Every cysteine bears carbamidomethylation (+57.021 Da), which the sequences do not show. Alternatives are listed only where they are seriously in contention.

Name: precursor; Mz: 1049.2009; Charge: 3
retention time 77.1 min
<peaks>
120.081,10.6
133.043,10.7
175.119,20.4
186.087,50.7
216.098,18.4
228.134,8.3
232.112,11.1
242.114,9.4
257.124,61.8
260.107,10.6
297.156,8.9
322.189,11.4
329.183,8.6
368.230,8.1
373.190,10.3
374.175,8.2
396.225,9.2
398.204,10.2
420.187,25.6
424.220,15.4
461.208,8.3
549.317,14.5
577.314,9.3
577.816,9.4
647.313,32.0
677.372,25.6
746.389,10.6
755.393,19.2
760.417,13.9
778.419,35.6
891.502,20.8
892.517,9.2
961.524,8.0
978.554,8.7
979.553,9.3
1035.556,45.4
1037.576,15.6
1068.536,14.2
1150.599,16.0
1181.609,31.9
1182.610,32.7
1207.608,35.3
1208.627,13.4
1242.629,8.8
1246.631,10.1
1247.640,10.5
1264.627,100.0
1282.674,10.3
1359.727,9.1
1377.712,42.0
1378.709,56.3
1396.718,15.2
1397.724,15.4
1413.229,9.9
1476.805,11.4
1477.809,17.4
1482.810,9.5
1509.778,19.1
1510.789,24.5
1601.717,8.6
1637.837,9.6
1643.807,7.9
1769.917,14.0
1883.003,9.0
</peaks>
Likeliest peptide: (+43.01)-AAAYNLVQHGITNLCVIGGDGSLTGANIFR
Match probability: 99%
Elemental formula: C136H217N41O43S; Monoisotopic mass: 3144.5775 Da; Precursor mass error: +1.1 ppm; Share of listed intensity explained: 73%; Backbone bonds with an ion: 19 of 29; From protein: ATP-dependent 6-phosphofructokinase, liver type (PFKL, P17858); Protein positions: 100-129; Order not shown by the fragments: A1-A2, N5-L6, Q8-G10, T12-L14, C15-V16, G21-S22, G25-A26, N27-I28
Peak annotations:
175.119  y1
322.189  y2
549.317  y4
677.372  y6
778.419  y7
891.502  y8
1035.556  y10
1150.599  y11
1207.608  y12
1264.627  y13
1377.712  y14
186.087  b2
257.124  b3
420.187  b4
647.313  b6
746.389  b7
1068.536  b10
1181.609  b11
1509.778  b14
755.393  b14++
760.417  y7-H2O
1246.631  y13-H2O
216.098  TN internal
228.134  NL internal
232.112  CV-CO internal
260.107  CV internal
329.183  ITN internal
373.190  LCV internal
120.081  imm F
133.043  imm C(cam)
1182.610  b11 iso1
1247.640  y13-H2O iso1
1378.709  y14 iso1
1510.789  b14 iso1

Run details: The sample derives from Homo sapiens. The sample: clinical group: histologically normal; time: adult; material: monocytes; extract: basic reversed-phase peptide fractionation; method: basic reversed-phase fractionation, LTQ Orbitrap Elite; fraction: 05. Digested with trypsin. These are HCD spectra.